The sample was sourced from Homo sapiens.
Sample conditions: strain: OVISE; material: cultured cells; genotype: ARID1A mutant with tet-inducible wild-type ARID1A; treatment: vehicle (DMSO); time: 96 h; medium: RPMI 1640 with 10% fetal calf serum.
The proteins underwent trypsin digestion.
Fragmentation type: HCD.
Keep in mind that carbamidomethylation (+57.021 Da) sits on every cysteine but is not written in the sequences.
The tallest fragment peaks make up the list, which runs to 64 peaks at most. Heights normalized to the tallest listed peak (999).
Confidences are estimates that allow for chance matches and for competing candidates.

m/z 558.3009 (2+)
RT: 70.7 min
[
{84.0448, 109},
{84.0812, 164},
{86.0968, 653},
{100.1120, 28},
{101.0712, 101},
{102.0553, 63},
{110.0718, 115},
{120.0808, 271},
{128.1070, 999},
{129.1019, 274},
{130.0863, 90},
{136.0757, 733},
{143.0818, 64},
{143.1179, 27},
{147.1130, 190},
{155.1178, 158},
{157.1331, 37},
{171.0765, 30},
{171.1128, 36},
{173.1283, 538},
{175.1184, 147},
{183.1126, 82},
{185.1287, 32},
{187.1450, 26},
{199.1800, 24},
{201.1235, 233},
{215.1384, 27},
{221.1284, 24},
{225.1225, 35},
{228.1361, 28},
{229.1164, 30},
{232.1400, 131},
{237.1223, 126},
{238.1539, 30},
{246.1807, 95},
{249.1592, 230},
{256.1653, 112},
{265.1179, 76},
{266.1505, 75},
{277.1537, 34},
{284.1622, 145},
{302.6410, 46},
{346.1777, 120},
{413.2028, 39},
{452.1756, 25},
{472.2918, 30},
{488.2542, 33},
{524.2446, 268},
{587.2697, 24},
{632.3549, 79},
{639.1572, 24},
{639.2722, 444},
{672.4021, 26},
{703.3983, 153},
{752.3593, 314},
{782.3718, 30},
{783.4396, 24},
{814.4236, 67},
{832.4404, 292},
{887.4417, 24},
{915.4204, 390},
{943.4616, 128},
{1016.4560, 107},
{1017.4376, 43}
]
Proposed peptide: [Acetyl]-IQEAGTEVVK (prob. 0.99)
PTMs: acetylation on the N-terminus
Formula: C48H82N12O18
Precursor mass error: +0.2 ppm
Intensity explained: 40%
Backbone bonds with an ion: 5 of 9
Source protein: Malate dehydrogenase, mitochondrial (MDH2, P40926)
Protein's organism: Homo sapiens
Measured neutral mass: 1114.587 Da
Peak labels: imm(E-H2O) (84.0448), imm(K-NH3) (84.0812), imm(L/I) (86.0968), imm(Q) (101.0712), imm(E) (102.0553), a(1) (128.1070), y(1)-H2O (129.1019), y(1)-NH3 (130.0863), y(1) (147.1130), y(2) (246.1807), a(2) (256.1653), b(2)-H2O (266.1505), b(2) (284.1622), b(3) (413.2028), y(6) (632.3549), y(7) (703.3983), y(8)-H2O (814.4236), y(8) (832.4404)